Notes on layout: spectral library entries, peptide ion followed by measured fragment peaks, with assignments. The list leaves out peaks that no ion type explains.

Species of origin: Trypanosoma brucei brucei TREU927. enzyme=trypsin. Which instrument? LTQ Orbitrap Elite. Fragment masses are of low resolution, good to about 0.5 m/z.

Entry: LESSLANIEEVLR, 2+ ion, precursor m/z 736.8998
243.09 15 b2
288.15 12 y2
387.33 12 y3
399.30 9 b4-H2O
502.42 10 a5
512.24 14 b5-H2O
516.40 20 y4
530.25 15 b5
583.41 11 b6-H2O
601.42 9 b6
616.01 17 y11++
645.42 66 y5
646.45 11 y5 isotope
680.41 9 y12++
698.46 13 b7-NH3
727.83 18 prec-H2O++
758.50 25 y6
828.55 9 b8
872.54 80 y7
873.52 22 y7 isotope
943.56 100 y8
944.55 48 y8 isotope
1056.63 12 y9
1057.68 8 y9 isotope
1143.77 13 y10
1230.72 33 y11
1231.72 17 y11 isotope
Confidence in the match: 0.99

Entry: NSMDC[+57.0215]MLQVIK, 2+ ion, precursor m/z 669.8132
260.23 21 y2
333.17 21 b3
359.28 37 y3
448.21 21 b4
487.36 80 y4
569.51 50 y9++
600.43 44 y5
601.48 19 y5 isotope
661.00 67 prec-H2O++
731.63 20 y6
891.53 56 y7
892.56 22 y7 isotope
1006.55 100 y8
1007.61 36 y8 isotope
1062.50 20 b9-NH3
1079.59 20 b9
1137.64 47 y9
1138.74 24 y9 isotope
1174.55 18 b10-H2O
1175.61 19 b10-NH3
1192.57 54 b10
1193.57 30 b10 isotope
Confidence in the match: 0.99